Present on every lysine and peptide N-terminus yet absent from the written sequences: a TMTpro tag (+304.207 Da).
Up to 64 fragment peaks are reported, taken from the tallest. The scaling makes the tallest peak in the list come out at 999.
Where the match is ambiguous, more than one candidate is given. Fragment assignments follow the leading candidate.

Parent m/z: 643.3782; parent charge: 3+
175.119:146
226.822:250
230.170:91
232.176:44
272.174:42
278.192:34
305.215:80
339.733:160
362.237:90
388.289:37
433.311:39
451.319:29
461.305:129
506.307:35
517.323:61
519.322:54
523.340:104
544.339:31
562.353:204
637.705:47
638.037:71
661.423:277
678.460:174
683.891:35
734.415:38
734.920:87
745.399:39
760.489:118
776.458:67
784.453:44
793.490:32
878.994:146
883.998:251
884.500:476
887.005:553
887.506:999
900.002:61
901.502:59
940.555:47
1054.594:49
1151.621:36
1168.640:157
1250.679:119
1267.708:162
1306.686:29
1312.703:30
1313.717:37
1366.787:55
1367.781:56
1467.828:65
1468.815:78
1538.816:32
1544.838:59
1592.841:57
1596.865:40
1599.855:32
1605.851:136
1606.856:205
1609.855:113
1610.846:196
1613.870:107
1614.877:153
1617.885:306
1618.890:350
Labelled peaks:
175.119 y1 +R
678.460 y3 +AK
339.733 y3²⁺
793.490 y4 +D
940.555 y5 +F
1054.594 y6 +N
1168.640 y7 +N
1267.708 y8 +V
1366.787 y9 +V
683.891 y9²⁺
1467.828 y10 +T
734.415 y10²⁺
362.237 b1 +G
461.305 b2 +V
562.353 b3 +T
661.423 b4 +V
760.489 b5 +V
1250.679 b9
776.458 y4-NH3
1151.621 y7-NH3
544.339 b3-H2O
433.311 a2
637.705 prec-NH3³⁺
305.215 cleaved tag
638.037 prec-NH3³⁺ isotope
1367.781 y9 isotope
Peptide candidates:
- GVTVVNNFDAKR - 0.99
Elemental formula: C73[13C]14H144N20[15N]4O24; Cleavages seen: 10 of 11; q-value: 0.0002; Neutral mass: 1927.113 Da; Order taken from the database: A10-K11

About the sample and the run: Protease: trypsin. Measurements were performed with Orbitrap Fusion Lumos as the instrument.